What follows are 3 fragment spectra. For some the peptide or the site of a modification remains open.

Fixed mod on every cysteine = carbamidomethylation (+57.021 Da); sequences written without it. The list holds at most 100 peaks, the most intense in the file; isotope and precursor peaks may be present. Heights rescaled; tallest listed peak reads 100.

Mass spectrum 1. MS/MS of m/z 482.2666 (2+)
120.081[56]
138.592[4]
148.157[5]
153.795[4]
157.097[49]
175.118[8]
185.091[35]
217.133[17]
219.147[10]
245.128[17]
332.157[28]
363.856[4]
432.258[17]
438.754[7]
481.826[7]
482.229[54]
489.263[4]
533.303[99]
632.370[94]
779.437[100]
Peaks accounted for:
- 175.118: y1 +R
- 432.258: y4 +SGL
- 533.303: y5 +T
- 632.370: y6 +V
- 779.437: y7 +F
- 438.754: y8^2 +P
- 185.091: b2 +SP
- 332.157: b3 +F
- 157.097: a2
- 217.133: internal PF-28
- 245.128: internal PF
- 120.081: Imm-F
Peptide matches:
#1 SPFVTSGLR: 90%

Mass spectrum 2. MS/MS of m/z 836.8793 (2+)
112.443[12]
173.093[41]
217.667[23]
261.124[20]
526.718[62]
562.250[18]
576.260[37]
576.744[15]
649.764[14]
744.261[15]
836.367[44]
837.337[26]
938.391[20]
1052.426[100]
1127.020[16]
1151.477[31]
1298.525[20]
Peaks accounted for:
- 261.124: b2 +YP
- 938.391: b8
- 1052.426: b9 +N
- 1298.525: b11 +VM(+15.99)
- 173.093: y2-18
Peptide matches:
#1 YPGVYDENNVM(+15.99)LAAT: 75%

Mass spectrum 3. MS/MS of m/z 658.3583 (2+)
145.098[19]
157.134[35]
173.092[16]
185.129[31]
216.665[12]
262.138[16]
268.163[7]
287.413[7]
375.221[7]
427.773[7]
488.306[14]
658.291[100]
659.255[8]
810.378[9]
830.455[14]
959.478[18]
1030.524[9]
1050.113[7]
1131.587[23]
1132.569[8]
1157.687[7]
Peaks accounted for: -
Peptide matches: no confident match

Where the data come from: The material is from Pseudomonas aeruginosa PAO1. The sample: strain: PAO1. Cleavage enzyme: trypsin.